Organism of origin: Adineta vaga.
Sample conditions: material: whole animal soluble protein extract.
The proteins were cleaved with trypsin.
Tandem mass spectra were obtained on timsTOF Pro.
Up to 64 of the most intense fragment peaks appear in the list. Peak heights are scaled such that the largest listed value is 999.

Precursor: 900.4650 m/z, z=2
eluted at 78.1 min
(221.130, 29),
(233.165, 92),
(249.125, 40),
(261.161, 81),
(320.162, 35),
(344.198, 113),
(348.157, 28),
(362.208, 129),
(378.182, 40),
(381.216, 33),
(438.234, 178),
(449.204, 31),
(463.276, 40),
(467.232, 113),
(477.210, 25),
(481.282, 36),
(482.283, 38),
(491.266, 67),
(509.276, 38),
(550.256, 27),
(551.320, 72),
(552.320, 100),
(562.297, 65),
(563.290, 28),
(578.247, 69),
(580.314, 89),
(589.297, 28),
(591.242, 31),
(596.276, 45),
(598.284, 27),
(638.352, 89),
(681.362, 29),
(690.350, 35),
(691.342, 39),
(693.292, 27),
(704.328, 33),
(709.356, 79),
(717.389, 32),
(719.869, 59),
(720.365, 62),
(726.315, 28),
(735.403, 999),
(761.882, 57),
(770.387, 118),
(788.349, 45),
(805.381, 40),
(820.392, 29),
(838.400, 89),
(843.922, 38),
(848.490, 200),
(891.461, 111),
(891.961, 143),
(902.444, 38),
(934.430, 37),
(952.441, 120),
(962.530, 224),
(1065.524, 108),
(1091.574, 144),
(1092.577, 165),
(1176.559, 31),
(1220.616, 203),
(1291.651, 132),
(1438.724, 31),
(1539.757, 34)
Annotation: 381.216 -> y3 +YAK, 438.234 -> y4 +G, 551.320 -> y5 +L, 638.352 -> y6 +S, 735.403 -> y7 +P, 848.490 -> y8 +L, 962.530 -> y9 +N, 1091.574 -> y10 +E, 1220.616 -> y11 +E, 1291.651 -> y12 +A, 1438.724 -> y13 +F, 719.869 -> y13++, 1539.757 -> y14 +T, 770.387 -> y14++, 843.922 -> y15++ +F, 261.161 -> b2 +IF, 362.208 -> b3 +T, 509.276 -> b4 +F, 580.314 -> b5 +A, 709.356 -> b6 +E, 838.400 -> b7 +E, 952.441 -> b8 +N, 1065.524 -> b9 +L, 717.389 -> y7-H2O, 761.882 -> y14-NH3++, 344.198 -> b3-H2O, 491.266 -> b4-H2O, 562.297 -> b5-H2O, 691.342 -> b6-H2O, 820.392 -> b7-H2O, 934.430 -> b8-H2O, 233.165 -> a2, 481.282 -> a4, 552.320 -> a5, 681.362 -> a6, 891.461 -> precursor-H2O++, 891.961 -> precursor-NH3++, 221.130 -> int. FT-CO, 249.125 -> int. FT, 320.162 -> int. TFA, 348.157 -> int. FAE, 449.204 -> int. TFAE, 467.232 -> int. FTFA, 589.297 -> int. PSLGYA, 720.365 -> y13++ iso1, 1092.577 -> y10 iso1
Best match: IFTFAEENLPSLGYAK (confident)
PTMs: none
Chemical formula: C85H126N18O25
Intensity explained: 88%
Residues whose order the peaks leave open: Y14-K16